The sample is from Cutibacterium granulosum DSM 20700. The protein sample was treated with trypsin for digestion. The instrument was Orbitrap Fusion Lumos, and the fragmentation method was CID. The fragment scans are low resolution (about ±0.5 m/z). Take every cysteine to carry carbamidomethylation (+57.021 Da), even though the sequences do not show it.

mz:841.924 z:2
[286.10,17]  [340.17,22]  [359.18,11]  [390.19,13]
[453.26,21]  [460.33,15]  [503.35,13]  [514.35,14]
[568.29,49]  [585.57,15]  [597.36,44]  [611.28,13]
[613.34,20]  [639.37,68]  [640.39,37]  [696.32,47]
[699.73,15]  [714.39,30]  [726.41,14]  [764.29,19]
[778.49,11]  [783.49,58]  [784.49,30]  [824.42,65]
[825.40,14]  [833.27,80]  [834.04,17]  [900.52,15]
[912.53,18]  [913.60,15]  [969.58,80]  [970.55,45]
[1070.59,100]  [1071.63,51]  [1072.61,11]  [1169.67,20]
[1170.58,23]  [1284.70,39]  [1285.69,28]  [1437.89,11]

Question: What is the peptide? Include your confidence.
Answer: GVEIDVTGEGEHTIAR
How sure: 0.99
Lower-ranked matches: none in contention

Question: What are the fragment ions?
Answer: y_3 +IAR (359.18) | y_4 +T (460.33) | y_5 +H (597.36) | y_6 +E (726.41) | y_7 +G (783.49) | y_8 +E (912.53) | y_9 +G (969.58) | y_10 +T (1070.59) | y_11 +V (1169.67) | y_11(2+) (585.57) | y_12 +D (1284.70) | y_13(2+) +I (699.73) | b_3 +GVE (286.10) | b_5 +ID (514.35) | b_6 +V (613.34) | b_7 +T (714.39) | b_9 +GE (900.52) | b_14 (1437.89) | precursor-H2O(2+) (833.27) | y_7+i (784.49) | y_9+i (970.55) | y_10+i (1071.63) | y_12+i (1285.69)

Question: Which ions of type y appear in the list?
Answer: y3, y4, y5, y6, y7, y8, y9, y10, y11, y12 and y13.